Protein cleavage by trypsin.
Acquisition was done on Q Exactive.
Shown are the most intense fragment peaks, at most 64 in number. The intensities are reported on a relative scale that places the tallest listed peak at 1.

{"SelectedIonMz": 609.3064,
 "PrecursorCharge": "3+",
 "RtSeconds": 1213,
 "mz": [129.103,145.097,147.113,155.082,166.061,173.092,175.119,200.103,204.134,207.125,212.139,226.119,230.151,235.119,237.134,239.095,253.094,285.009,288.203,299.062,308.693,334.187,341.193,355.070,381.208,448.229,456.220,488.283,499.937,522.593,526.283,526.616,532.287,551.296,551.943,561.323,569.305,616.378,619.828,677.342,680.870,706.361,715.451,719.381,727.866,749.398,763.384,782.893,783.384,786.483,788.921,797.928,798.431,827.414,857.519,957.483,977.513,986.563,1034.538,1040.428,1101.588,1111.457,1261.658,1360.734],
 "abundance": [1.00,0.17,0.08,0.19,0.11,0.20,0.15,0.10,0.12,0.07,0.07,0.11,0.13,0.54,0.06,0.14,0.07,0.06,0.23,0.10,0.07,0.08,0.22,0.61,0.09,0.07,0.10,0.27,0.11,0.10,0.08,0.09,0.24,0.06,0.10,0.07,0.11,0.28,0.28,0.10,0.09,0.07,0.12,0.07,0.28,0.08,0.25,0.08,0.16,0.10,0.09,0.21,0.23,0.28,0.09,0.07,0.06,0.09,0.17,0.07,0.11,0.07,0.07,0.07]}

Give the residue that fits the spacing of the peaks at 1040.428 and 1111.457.
Here the gap is 71.029, a match for alanine (A) with its residue mass of 71.037.

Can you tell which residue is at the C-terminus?
Arginine, written R.

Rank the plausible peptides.
ATAQTDHDEAAVKAEIR
Confidence: 99%

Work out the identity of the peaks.
- a2, 145.097
- b2-H2O, 155.082
- b2, 173.092
- y1, 175.119
- b3-H2O, 226.119
- y2, 288.203
- y5++, 308.693
- y4, 488.283
- y10++, 551.296
- y15+++, 551.943
- y5, 616.378
- y11++, 619.828
- y12++, 677.342
- y6, 715.451
- y13++, 727.866
- y14-H2O++, 782.893
- y14-NH3++, 783.384
- y7, 786.483
- y15++, 827.414
- y8, 857.519
- y9, 986.563
- b10, 1040.428
- y10, 1101.588
- b11, 1111.457
Likely co-fragmented peptide: TKPHVNIGTIGHIDHGK/3 at m/z 608.67, with y1 147.113, y2 204.134, b2 230.151, y3 341.193, y4 456.220, y5 569.305, y6 706.361, y7 763.384, y9 977.513, y10 1034.538, y12 1261.658, y13 1360.734